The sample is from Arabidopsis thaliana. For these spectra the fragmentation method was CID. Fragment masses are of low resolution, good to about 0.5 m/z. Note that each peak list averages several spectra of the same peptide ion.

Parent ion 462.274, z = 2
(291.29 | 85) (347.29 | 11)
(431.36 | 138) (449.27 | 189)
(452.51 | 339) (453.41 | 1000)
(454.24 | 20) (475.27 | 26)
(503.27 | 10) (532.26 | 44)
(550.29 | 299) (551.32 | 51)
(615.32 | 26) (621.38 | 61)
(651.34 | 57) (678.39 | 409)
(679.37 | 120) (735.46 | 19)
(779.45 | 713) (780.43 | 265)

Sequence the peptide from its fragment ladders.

The precursor at m/z 462.274, charge 2+, has a neutral mass of 922.533 Da.

Beginning at water plus a proton (19.018), read the y ions from the C-terminus:
y1 291.29: +272.27 = K(+144.10)
y3 449.27: +157.98 = a gap, perhaps A + S, or G + T
y4 550.29: +101.02 = T
y5 621.38: +71.09 = A
y6 678.39: +57.01 = G
Going from the last y ion to the whole peptide (MH+): 245.15 = T with the terminal +144.10

b-ion ladder, read starting at the N-terminus, from a single proton (1.007):
b(n) 475.27: +474.26 = an unassigned stretch
b(n) 532.26: +56.99 = G
Delta mass, final b ion to full peptide (MH+ minus water): 373.27 = a gap, perhaps K(+144.10) + T

Given the precursor mass, the b ion at 532.26 and the y ion at 291.29 break bonds that are 101.00 apart: T

So the match is (itraq4)-TGATGTK(itraq4), and its mass works out to 922.533 Da.

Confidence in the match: 99%
Peak identities:
m/z 291.29: y1
m/z 449.27: y3
m/z 550.29: y4
m/z 621.38: y5
m/z 678.39: y6
m/z 475.27: b4
m/z 532.26: b5
m/z 431.36: y3-H2O
m/z 615.32: b6-H2O
m/z 453.41: parent-H2O++
m/z 551.32: y4 isotope
m/z 679.37: y6 isotope